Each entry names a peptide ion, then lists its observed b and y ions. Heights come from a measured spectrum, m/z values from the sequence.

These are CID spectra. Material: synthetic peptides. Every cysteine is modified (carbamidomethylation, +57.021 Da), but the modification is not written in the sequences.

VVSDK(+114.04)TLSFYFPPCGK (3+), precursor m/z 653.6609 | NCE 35
199.1441 40 b2
204.1343 10 y2
279.6389 60 y5 2+
286.1761 10 b3
353.1731 100 y6 2+
372.6980 10 b6 2+
401.2031 20 b4
429.2400 30 b7 2+
434.7047 40 y7 2+
461.2177 100 y4
472.7560 30 b8 2+
508.2390 60 y8 2+
546.2902 230 b9 2+
551.7549 50 y9 2+
558.2704 829 y5
608.2970 60 y10 2+
627.8219 300 b10 2+
643.3409 90 b5
658.8208 30 y11 2+
701.3561 320 b11 2+
705.3389 460 y6
744.3887 40 b6
749.8824 30 b12 2+
779.8898 110 y12 2+
798.4089 30 b13 2+
837.4033 30 y13 2+
857.4727 80 b7
868.4022 190 y7
878.4242 30 b14 2+
880.9193 999 y14 2+
906.9349 20 b15 2+
930.4535 60 y15 2+
944.5048 50 b8
1015.4706 30 y8
1091.5731 70 b9
1102.5027 30 y9
1254.6365 40 b10
1401.7048 10 b11

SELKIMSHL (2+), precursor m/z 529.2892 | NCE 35
217.0819 250 b2
269.1608 110 y2
330.1660 90 b3
356.1928 230 y3
364.7098 110 y6 2+
421.2519 999 y7 2+
458.2609 60 b4
463.7419 699 b8 2+
485.7731 50 y8 2+
487.2333 270 y4
571.3450 130 b5
600.3174 539 y5
702.3855 130 b6
728.4124 290 y6
789.4175 130 b7
841.4964 220 y7
926.4764 60 b8

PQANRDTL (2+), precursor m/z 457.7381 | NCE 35
226.1186 338 b2
233.1496 40 y2
284.1535 27 b5 2+
297.1557 81 b3
341.6670 243 b6 2+
392.1908 270 b7 2+
409.2118 40 y7 2+
411.1987 13 b4
504.2776 27 y4
567.2997 27 b5
618.3206 149 y5
682.3267 81 b6
689.3577 999 y6
783.3744 40 b7
817.4163 189 y7

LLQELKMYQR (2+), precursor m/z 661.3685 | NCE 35
227.1754 70 b2
303.1775 70 y2
355.2340 93 b3
363.1918 23 y5 2+
419.7338 70 y6 2+
466.2408 302 y3
484.2766 279 b4
510.2834 46 b8 2+
548.2844 720 y8 2+
574.3126 93 b9 2+
597.2814 999 y4
604.8264 534 y9 2+
725.3763 651 y5
838.4604 534 y6
856.4961 163 b7
967.5030 395 y7
1019.5594 93 b8
1095.5615 232 y8
1147.6180 93 b9

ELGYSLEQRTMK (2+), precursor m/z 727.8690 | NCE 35
379.2010 77 y3
453.2473 38 y7 2+
463.2187 77 b4
496.7633 115 y8 2+
535.3021 154 y4
550.2507 115 b5
578.2950 115 y9 2+
589.2960 38 b10 2+
606.8057 692 y10 2+
654.8163 77 b11 2+
663.3607 999 y5
792.3774 346 b7
905.4873 230 y7
992.5193 538 y8
1076.5371 77 b9
1155.5826 38 y9
1177.5848 77 b10
1212.6041 115 y10
1308.6252 230 b11

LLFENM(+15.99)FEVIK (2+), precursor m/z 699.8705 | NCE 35
227.1754 62 b2
260.1969 50 y2
359.2653 62 y3
374.2438 37 b3
448.7310 25 y7 2+
488.3079 75 y4
503.2864 50 b4
513.2523 25 y8 2+
586.7864 999 y9 2+
617.3293 62 b5
635.3763 624 y5
643.3285 187 y10 2+
764.3647 50 b6
782.4117 75 y6
896.4546 300 y7
911.4332 75 b7
1025.4972 237 y8
1040.4757 50 b8
1139.5442 100 b9
1172.5657 387 y9
1252.6282 125 b10

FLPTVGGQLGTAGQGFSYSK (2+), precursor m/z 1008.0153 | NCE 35
484.2402 20 y4
558.3286 20 b5
688.3301 40 y6
778.8888 10 y16 2+
800.4301 20 b8
816.3887 20 y7
829.4127 10 y17 2+
873.4101 90 y8
877.9390 999 y18 2+
913.5142 40 b9
934.4811 30 y19 2+
944.4472 80 y9
970.5356 30 b10
1045.4949 40 y10
1102.5164 130 y11
1142.6205 20 b12
1199.6418 10 b13
1215.6005 60 y12
1327.7004 20 b14
1343.6591 20 y13
1400.6804 40 y14
1457.7019 120 y15
1531.7904 10 b16
1556.7704 20 y16
1754.8708 20 y18

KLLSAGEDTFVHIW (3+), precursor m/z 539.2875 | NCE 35
205.0972 340 y1
221.6548 30 b4 2+
228.1237 10 y3 2+
242.1863 30 b2
257.1734 20 b5 2+
277.6579 40 y4 2+
285.6841 20 b6 2+
318.1812 160 y2
350.2054 90 b7 2+
351.1921 160 y5 2+
355.2704 130 b3
401.7159 100 y6 2+
407.7189 80 b8 2+
442.3024 90 b4
455.2401 250 y3
458.2427 490 b9 2+
459.2294 160 y7 2+
513.3395 240 b5
523.7507 440 y8 2+
531.7769 250 b10 2+
552.2615 30 y9 2+
554.3085 979 y4
570.3610 90 b6
581.3112 210 b11 2+
587.7800 40 y10 2+
631.2960 100 y11 2+
649.8406 350 b12 2+
687.8381 40 y12 2+
699.4036 170 b7
701.3770 300 y5
706.3826 999 b13 2+
744.3801 140 y13 2+
802.4246 90 y6
814.4305 70 b8
915.4782 90 b9
917.4516 70 y7

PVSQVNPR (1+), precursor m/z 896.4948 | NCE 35
272.1717 240 y2
386.2146 240 y3
412.2191 929 b4
485.2831 230 y4
511.2875 999 b5
613.3416 230 y5
625.3304 999 b6
700.3737 380 y6
722.3832 390 b7

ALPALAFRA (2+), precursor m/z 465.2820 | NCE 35
185.1284 20 b2
353.2183 30 b4
373.2214 999 y7 2+
393.2245 50 y3
420.7581 290 b8 2+
537.3395 40 b6
577.3456 20 y5
745.4355 90 y7

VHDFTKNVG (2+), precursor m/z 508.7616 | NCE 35
175.1077 30 y2
209.1264 70 y4 2+
237.1346 769 b2
289.1506 30 y3
352.1616 240 b3
364.6899 40 b6 2+
417.2456 50 y4
421.7114 200 b7 2+
459.2274 939 y8 2+
471.2456 999 b8 2+
499.2299 420 b4
518.2933 70 y5
600.2776 130 b5
665.3617 230 y6
728.3726 220 b6
780.3887 999 y7
842.4155 60 b7

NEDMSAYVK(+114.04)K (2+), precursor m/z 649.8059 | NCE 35
244.0928 350 b2
359.1198 430 b3
389.2507 500 y2
405.2294 20 y6 2+
470.7497 40 y7 2+
488.3191 420 y3
490.1602 160 b4
528.2631 130 y8 2+
576.7531 40 b9 2+
577.1923 180 b5
592.7844 549 y9 2+
722.4196 500 y5
809.4516 999 y6
811.2927 110 b7
910.3611 110 b8
940.4921 410 y7
1055.5190 749 y8
1152.4990 200 b9
1184.5616 20 y9